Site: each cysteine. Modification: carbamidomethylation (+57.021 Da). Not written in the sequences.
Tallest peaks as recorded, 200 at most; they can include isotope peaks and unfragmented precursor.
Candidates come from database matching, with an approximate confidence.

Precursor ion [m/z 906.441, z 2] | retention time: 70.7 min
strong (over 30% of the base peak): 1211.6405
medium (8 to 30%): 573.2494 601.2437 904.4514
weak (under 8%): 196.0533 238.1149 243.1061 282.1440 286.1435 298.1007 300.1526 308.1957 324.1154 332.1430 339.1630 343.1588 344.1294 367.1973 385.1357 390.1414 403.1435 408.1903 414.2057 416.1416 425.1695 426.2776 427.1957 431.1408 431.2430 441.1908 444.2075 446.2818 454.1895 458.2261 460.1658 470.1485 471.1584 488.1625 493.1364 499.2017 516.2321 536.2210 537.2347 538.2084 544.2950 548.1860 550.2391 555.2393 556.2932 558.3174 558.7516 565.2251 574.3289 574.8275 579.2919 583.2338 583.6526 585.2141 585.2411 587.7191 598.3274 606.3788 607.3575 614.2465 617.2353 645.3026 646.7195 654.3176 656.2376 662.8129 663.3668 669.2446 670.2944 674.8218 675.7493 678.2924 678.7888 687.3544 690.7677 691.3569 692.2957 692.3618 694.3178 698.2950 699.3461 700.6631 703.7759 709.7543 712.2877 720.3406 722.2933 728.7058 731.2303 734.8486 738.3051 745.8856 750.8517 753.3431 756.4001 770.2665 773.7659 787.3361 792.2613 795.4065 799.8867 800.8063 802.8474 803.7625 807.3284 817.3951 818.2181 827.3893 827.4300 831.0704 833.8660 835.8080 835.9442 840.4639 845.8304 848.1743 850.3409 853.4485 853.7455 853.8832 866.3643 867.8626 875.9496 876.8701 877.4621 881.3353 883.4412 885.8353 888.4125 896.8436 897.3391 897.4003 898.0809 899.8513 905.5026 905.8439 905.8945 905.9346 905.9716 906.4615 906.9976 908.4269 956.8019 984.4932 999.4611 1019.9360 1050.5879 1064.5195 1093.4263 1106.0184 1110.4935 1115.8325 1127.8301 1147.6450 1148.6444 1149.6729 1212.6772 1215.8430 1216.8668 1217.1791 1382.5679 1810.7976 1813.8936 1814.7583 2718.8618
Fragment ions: 579.2919 y5, 694.3178 y6 +D, 904.4514 y8 +PI, 1211.6405 y11 +PPI, 431.1408 b4, 488.1625 b5 +G, 601.2437 b6 +I, 698.2950 b7 +P, 908.4269 b9 +PI, 1050.5879 y10-CH4SO, 1147.6450 y11-CH4SO, 470.1485 b5-H2O, 583.2338 b6-H2O, 403.1435 a4, 460.1658 a5, 573.2494 a6, 282.1440 int(EGI-H2O), 300.1526 int(EGI), 308.1957 int(IPP), 1148.6444 y11-CH4SO 13C
Possible peptides: {"GDEEGIPPIPIDM[+15.9949]SGIR": 0.90}
PTMs: oxidation on M13
Formula: C77H126N20O28S
Cleavages seen: 7 of 16
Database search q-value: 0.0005
Neutral mass: 1810.867 Da
Residues whose order the peaks leave open: G1-E4, P8-I9, P10-I11, M13-R17

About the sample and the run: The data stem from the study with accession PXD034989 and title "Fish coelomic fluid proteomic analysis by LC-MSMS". The digestion used trypsin. Note that the instrument was timsTOF Pro.